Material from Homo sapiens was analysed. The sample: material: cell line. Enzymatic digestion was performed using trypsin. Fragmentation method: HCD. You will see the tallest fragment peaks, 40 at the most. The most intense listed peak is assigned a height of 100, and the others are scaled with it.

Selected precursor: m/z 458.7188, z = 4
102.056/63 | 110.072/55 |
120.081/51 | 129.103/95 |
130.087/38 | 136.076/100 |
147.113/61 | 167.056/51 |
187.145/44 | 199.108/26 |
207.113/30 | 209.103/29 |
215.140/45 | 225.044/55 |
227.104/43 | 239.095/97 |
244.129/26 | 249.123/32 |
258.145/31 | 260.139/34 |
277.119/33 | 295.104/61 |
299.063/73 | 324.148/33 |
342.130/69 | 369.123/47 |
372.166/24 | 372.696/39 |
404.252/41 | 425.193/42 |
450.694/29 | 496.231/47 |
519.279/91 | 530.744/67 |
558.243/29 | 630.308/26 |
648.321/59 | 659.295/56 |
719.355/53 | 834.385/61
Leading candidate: LTWHAYPEDAEN[Deamidated]KEK
Confidence: 0.99
Formula: C82H118N20O28 | Precursor mass error: +2.0 ppm | Explained intensity: 67% | Backbone bonds with an ion: 8 of 14 | From protein: Chromobox protein homolog 5 (CBX5, P45973) | Position in protein: 172-186 | Taxon: Homo sapiens | Precursor neutral mass: 1830.846 Da
Peak annotations: 102.056 imm(E); 110.072 imm(H); 129.103 y1-H2O; 130.087 y1-NH3; 136.076 imm(Y); 147.113 y1; 187.145 a2; 199.108 internal-PE-CO; 209.103 internal-HA; 215.140 b2; 227.104 internal-PE; 244.129 internal-N[Deamidated]K; 258.145 y2-H2O; 260.139 y4^2; 324.148 internal-WH; 342.130 internal-PED; 372.166 internal-HAY; 404.252 y3; 425.193 internal-TWH; 496.231 internal-TWHA; 519.279 y4; 530.744 y9^2; 558.243 internal-WHAY; 630.308 y5-H2O; 648.321 y5; 719.355 y6; 834.385 y7